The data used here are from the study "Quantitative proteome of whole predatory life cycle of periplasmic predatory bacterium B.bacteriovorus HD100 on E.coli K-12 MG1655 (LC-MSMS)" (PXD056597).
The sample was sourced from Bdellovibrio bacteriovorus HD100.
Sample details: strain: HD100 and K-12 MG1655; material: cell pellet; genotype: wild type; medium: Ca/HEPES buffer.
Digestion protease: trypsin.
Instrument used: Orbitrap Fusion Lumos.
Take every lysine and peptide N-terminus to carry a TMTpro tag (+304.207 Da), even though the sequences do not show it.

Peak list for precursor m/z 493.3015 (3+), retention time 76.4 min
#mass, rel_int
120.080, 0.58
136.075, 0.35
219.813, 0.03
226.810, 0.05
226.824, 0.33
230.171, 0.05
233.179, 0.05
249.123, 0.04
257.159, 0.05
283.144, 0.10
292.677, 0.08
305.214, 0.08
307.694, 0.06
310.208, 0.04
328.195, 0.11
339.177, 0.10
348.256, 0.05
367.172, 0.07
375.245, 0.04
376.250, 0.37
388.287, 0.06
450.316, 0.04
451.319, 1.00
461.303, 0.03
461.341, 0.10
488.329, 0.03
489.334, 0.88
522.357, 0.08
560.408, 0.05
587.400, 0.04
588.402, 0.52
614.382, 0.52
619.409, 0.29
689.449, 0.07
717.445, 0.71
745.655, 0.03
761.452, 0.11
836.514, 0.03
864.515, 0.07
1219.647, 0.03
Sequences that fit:
* ALVEFYK	high, 98%
PTMs: only the fixed ones
Formula: C59[13C]14H114N10[15N]4O17
Precursor error: -0.7 ppm
Bonds covered: 6 of 6
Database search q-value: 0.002
Marked peaks: 451.319 is y1; 614.382 is y2; 307.694 is y2++; 761.452 is y3; 376.250 is b1; 489.334 is b2; 588.402 is b3; 717.445 is b4; 864.515 is b5; 348.256 is a1; 461.341 is a2; 560.408 is a3; 689.449 is a4; 836.514 is a5; 120.080 is immonium F; 136.075 is immonium Y; 305.214 is tag ion